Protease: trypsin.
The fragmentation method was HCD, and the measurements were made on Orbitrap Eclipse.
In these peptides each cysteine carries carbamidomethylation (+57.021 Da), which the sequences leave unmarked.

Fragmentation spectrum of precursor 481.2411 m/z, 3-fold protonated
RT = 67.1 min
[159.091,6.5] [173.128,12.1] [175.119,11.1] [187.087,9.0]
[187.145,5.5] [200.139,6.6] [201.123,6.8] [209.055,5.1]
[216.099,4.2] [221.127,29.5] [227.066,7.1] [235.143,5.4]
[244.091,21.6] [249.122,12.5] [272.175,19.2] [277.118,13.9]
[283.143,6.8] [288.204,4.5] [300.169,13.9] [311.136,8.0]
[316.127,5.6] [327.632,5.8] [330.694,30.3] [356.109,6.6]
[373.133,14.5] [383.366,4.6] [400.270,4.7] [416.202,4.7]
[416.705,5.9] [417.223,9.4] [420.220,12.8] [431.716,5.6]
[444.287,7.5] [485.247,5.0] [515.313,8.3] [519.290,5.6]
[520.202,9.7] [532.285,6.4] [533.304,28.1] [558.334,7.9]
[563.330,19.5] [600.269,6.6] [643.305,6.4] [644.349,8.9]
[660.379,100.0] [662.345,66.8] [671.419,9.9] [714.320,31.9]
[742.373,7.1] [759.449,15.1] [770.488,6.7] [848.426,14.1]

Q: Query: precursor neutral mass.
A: 1440.701 Da, where the mass equals 3 times (m/z − 1.00728).

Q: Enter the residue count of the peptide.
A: Residue count: 11.

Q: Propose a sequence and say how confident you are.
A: DQEFYVPYRPK (99%)

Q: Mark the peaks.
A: 216.10 = a2, 227.07 = b2-NH3, 244.09 = b2, 330.69 = y5(2+), 356.11 = b3-NH3, 373.13 = b3, 400.27 = y3, 417.22 = internal-PYR, 520.20 = b4, 563.33 = y4, 660.38 = y5, 759.45 = y6
Probably mixed in: LWEISTGR, charge 2, m/z 481.26; its peaks: 175.12 = y1, 300.17 = b2, 420.22 = y4, 533.30 = y5, 662.35 = y6, 848.43 = y7